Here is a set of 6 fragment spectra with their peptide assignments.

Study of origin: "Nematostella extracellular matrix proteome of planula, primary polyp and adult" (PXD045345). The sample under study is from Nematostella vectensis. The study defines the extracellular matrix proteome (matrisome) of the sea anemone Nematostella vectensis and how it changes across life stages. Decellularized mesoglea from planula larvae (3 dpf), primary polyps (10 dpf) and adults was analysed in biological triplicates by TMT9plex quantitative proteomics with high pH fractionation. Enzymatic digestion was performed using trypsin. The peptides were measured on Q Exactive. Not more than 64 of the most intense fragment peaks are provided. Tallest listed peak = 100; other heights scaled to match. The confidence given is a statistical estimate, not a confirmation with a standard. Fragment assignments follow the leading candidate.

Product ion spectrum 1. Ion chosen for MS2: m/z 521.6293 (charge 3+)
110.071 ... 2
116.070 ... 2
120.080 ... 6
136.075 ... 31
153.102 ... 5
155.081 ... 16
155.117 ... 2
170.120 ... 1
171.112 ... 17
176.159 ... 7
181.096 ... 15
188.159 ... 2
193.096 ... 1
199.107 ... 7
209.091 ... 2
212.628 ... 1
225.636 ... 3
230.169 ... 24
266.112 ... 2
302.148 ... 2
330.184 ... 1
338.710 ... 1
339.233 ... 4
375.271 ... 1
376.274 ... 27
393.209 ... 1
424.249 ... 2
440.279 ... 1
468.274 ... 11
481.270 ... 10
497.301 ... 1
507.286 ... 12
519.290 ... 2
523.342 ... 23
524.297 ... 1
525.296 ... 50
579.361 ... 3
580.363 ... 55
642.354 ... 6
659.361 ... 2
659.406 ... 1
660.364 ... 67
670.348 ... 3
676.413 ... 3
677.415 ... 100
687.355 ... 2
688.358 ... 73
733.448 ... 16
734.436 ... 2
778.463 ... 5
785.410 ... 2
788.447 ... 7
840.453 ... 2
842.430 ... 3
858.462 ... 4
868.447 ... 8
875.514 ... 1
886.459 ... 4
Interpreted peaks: 376.274: y1 +K(+229.16) | 523.342: y2 +F | 580.363: y3 +G | 677.415: y4 +P | 778.463: y5 +T | 875.514: y6 +P | 468.274: b2 +(+229.16)-HT | 525.296: b3 +G | 688.358: b4 +Y | 785.410: b5 +P | 393.209: b5++ | 886.459: b6 +T | 659.406: y4-H2O | 225.636: b2-H2O++ | 507.286: b3-H2O | 670.348: b4-H2O | 868.447: b6-H2O | 339.233: a1 | 440.279: a2 | 497.301: a3 | 660.364: a4 | 858.462: a6 | 155.081: internal-PG | 171.112: internal-PT-CO | 181.096: internal-PT-H2O | 199.107: internal-PT | 302.148: internal-PGF | 110.071: H immonium | 120.080: F immonium | 136.075: Y immonium | 230.169: tag ion
Shortlist: {"(+229.16)-HTGYPTPGFK(+229.16)": 0.99}

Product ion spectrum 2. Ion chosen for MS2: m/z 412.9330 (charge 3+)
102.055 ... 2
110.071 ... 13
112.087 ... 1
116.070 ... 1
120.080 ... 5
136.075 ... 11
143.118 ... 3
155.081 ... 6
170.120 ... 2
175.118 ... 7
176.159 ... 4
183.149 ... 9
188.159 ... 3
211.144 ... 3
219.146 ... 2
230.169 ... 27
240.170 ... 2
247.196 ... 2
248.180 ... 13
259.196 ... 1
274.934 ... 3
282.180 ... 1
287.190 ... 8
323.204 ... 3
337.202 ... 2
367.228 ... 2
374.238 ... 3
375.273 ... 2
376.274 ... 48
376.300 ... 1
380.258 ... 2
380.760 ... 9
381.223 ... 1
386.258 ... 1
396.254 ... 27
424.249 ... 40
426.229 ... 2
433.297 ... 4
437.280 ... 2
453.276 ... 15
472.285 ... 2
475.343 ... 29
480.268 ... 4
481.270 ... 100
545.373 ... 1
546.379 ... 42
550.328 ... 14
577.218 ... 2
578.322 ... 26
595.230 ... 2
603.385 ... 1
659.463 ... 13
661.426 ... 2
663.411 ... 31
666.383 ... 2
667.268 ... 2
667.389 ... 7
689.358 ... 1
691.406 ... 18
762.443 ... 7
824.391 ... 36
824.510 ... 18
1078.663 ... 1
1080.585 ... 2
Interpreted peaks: 376.274: y1 +K(+229.16) | 475.343: y2 +V | 546.379: y3 +A | 659.463: y4 +L | 287.190: b1 +(+229.16)-G | 424.249: b2 +H | 481.270: b3 +G | 578.322: b4 +P | 691.406: b5 +L | 762.443: b6 +A | 337.202: b5-H2O++ | 259.196: a1 | 396.254: a2 | 453.276: a3 | 550.328: a4 | 663.411: a5 | 155.081: internal-GP | 183.149: internal-PL-CO | 211.144: internal-PL | 282.180: internal-PLA | 110.071: H immonium | 230.169: tag ion
Shortlist: {"(+229.16)-GHGPLAVK(+229.16)": 0.99}

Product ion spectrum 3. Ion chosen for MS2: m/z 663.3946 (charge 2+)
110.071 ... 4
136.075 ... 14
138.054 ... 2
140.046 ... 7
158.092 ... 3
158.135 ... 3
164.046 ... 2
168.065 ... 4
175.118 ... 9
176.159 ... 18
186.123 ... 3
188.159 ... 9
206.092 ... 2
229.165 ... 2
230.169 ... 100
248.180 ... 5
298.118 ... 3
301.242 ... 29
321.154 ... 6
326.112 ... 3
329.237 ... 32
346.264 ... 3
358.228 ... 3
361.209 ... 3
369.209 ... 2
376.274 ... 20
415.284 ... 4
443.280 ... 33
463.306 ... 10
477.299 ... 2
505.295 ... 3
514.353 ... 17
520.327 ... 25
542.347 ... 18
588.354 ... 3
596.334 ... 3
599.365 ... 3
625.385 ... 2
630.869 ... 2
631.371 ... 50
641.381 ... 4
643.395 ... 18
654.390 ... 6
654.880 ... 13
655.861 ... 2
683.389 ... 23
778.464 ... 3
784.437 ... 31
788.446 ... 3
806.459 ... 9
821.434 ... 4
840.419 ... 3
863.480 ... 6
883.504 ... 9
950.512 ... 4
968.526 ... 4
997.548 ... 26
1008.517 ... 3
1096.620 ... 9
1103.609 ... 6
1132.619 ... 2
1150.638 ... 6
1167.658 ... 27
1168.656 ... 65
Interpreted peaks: 376.274: y1 +K(+229.16) | 463.306: y2 +S | 520.327: y3 +G | 683.389: y4 +Y | 784.437: y5 +T | 883.504: y6 +V | 997.548: y7 +N | 329.237: b1 +(+229.16)-V | 443.280: b2 +N | 542.347: b3 +V | 643.395: b4 +T | 806.459: b5 +Y | 863.480: b6 +G | 950.512: b7 +S | 625.385: b4-H2O | 788.446: b5-H2O | 301.242: a1 | 415.284: a2 | 514.353: a3 | 778.464: a5 | 654.390: precursor-H2O++ | 654.880: precursor-NH3++ | 136.075: Y immonium | 230.169: tag ion
Shortlist: {"(+229.16)-VNVTYGSK(+229.16)": 0.99}

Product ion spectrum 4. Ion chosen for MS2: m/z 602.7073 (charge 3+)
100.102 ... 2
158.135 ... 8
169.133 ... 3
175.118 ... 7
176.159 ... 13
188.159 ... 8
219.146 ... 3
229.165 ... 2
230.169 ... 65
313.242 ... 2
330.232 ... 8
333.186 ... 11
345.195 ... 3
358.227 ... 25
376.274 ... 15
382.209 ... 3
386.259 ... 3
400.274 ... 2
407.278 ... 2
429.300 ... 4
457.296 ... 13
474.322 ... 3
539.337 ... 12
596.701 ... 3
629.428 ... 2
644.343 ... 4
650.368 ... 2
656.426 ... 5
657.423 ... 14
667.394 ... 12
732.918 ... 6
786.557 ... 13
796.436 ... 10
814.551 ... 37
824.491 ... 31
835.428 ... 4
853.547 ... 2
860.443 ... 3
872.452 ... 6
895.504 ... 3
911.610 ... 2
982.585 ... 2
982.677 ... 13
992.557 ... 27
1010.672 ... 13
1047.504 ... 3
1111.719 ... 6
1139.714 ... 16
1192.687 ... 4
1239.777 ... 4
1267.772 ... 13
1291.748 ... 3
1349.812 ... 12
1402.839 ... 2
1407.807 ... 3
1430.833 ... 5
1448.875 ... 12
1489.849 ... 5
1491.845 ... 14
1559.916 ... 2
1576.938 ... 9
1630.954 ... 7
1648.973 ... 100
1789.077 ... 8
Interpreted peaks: 376.274: y1 +K(+229.16) | 539.337: y2 +Y | 667.394: y3 +Q | 796.436: y4 +E | 895.504: y5 +V | 992.557: y6 +P | 1349.812: y7 +K(+229.16) | 1448.875: y8 +V | 358.227: b1 +(+229.16)-Q | 457.296: b2 +V | 814.551: b3 +K(+229.16) | 911.610: b4 +P | 1010.672: b5 +V | 1139.714: b6 +E | 1267.772: b7 +Q | 1430.833: b8 +Y | 650.368: y3-NH3 | 330.232: a1 | 429.300: a2 | 786.557: a3 | 982.677: a5 | 1111.719: a6 | 1239.777: a7 | 1402.839: a8 | 596.701: precursor-H2O+++ | 230.169: tag ion
Shortlist: {"(+229.16)-QVK(+229.16)PVEQYK(+229.16)": 0.99}

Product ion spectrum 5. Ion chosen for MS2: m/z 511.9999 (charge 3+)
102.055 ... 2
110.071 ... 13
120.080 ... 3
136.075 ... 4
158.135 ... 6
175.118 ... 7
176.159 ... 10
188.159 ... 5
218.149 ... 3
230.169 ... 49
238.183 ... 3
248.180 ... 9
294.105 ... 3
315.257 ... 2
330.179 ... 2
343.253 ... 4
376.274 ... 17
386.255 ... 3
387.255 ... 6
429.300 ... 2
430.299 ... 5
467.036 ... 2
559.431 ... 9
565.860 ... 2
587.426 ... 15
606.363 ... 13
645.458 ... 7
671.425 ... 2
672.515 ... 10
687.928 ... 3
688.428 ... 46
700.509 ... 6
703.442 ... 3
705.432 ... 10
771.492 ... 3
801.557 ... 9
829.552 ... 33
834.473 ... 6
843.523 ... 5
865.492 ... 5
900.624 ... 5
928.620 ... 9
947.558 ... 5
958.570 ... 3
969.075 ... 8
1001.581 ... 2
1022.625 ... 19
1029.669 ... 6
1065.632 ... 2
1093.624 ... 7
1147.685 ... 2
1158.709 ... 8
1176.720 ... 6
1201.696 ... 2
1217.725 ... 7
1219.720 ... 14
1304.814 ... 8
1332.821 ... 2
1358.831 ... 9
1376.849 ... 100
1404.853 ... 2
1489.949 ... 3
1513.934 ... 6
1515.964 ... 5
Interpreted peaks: 376.274: y1 +K(+229.16) | 606.363: y3 +TE | 705.432: y4 +V | 834.473: y5 +E | 947.558: y6 +I | 587.426: b1 +(+229.16)-K(+229.16) | 700.509: b2 +I | 829.552: b3 +E | 928.620: b4 +V | 1029.669: b5 +T | 1158.709: b6 +E | 559.431: a1 | 672.515: a2 | 801.557: a3 | 900.624: a4 | 102.055: E immonium | 230.169: tag ion
Shortlist: {"(+229.16)-K(+229.16)IEVTEK(+229.16)": 0.90, "(+229.16)-K(+229.16)LEVTEK(+229.16)": 0.05}
I/L variants: identical fragment masses.

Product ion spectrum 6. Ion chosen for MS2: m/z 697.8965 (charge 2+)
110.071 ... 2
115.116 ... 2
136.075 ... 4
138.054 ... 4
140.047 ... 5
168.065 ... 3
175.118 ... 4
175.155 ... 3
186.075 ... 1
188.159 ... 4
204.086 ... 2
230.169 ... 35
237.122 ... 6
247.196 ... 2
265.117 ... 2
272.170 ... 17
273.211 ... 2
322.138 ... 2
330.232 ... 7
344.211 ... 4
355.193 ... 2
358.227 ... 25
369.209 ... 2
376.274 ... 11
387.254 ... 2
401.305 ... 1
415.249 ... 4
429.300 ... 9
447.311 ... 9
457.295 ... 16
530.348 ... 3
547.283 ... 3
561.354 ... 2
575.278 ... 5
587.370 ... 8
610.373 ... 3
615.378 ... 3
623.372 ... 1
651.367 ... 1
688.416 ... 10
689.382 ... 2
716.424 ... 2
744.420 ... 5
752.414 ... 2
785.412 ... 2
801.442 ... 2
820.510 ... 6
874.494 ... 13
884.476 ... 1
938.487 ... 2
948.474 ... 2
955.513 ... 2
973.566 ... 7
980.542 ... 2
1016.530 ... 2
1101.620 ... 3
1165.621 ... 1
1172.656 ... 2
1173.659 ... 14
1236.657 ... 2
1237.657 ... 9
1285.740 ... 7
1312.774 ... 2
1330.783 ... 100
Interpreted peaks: 376.274: y1 +K(+229.16) | 447.311: y2 +A | 610.373: y3 +Y | 820.510: y5 +PL | 980.542: y6 +C(+57.02) | 344.211: b1 +(+229.16)-N | 415.249: b2 +A | 575.278: b3 +C(+57.02) | 785.412: b5 +PL | 948.474: b6 +Y | 429.300: y2-H2O | 387.254: a2 | 547.283: a3 | 689.382: precursor-NH3++ | 136.075: Y immonium | 230.169: tag ion
Shortlist: {"(+229.16)-NAC(+57.02)PLYAK(+229.16)": 0.90}